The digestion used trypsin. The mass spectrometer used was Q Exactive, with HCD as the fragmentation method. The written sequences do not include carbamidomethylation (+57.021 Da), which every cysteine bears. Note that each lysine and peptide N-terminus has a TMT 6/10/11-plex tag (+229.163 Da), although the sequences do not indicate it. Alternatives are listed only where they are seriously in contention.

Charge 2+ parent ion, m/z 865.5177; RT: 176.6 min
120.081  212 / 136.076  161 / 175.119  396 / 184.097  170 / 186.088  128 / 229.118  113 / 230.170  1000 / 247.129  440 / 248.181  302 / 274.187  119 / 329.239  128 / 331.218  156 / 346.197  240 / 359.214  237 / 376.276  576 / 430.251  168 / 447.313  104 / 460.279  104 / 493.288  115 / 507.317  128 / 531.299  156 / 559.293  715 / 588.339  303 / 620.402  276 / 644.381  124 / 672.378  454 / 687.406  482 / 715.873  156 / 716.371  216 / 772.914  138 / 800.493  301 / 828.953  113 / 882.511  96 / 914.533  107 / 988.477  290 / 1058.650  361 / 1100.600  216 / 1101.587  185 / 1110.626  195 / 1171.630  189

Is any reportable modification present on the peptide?
No, none to report.

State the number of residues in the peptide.
It has 11 residues.

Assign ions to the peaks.
376.276	y1+ +K
507.317	y2+ +M
620.402	y3+ +L
1058.650	y7+
359.214	b1+ +E
430.251	b2+ +A
559.293	b3+ +E
672.378	b4+ +L
882.511	b6+ +PL
1110.626	b8+ +LD
331.218	a1+
531.299	a3+
644.381	a4+
230.170	whole tag

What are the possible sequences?
EAELPLLDLMK - probable, 90%

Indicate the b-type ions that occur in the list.
b1, b2, b3, b4, b6 and b8.